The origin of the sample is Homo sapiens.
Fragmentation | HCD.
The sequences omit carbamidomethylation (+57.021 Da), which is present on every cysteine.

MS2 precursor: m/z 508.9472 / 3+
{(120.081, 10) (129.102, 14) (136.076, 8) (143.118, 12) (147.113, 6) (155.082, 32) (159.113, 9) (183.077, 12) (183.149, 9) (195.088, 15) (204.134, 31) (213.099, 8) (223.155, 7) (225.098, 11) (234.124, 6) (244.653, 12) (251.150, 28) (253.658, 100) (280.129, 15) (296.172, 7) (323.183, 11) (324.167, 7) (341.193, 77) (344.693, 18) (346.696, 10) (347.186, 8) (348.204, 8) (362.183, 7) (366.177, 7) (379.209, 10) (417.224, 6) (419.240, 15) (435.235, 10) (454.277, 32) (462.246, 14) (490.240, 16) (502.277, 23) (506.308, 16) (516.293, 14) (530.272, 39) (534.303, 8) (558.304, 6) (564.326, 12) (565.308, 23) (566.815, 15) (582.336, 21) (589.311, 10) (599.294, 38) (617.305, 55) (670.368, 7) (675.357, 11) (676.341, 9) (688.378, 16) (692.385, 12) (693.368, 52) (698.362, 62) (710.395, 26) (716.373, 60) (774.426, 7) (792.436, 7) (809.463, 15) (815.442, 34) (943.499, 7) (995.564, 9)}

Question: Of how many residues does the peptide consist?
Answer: 14 residues.

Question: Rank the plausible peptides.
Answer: [Gln->pyro-Glu]-QAPLHSVVQQLHGK 99%

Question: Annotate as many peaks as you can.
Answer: y1-18 (129.102); y1 (147.113); a2 (155.082); b2 (183.077); internal HG (195.088); y2 (204.134); internal LH-28 (223.155); internal HS (225.098); internal LH (251.150); b3 (280.129); y3-18 (323.183); y3-17 (324.167); y3 (341.193); y6-17(2+) (347.186); internal PLH (348.204); internal QLH (379.209); internal APLH (419.240); internal PLHS (435.235); y4 (454.277); a5 (502.277); b5 (530.272); internal PLHSV (534.303); y10-17(2+) (558.304); y5-17 (565.308); y10(2+) (566.815); y5 (582.336); a6 (589.311); b6-18 (599.294); b6 (617.305); a7 (688.378); y6-17 (693.368); b7-18 (698.362); y6 (710.395); b7 (716.373); y7-17 (792.436); y7 (809.463); b8 (815.442); b9 (943.499); y9 (995.564)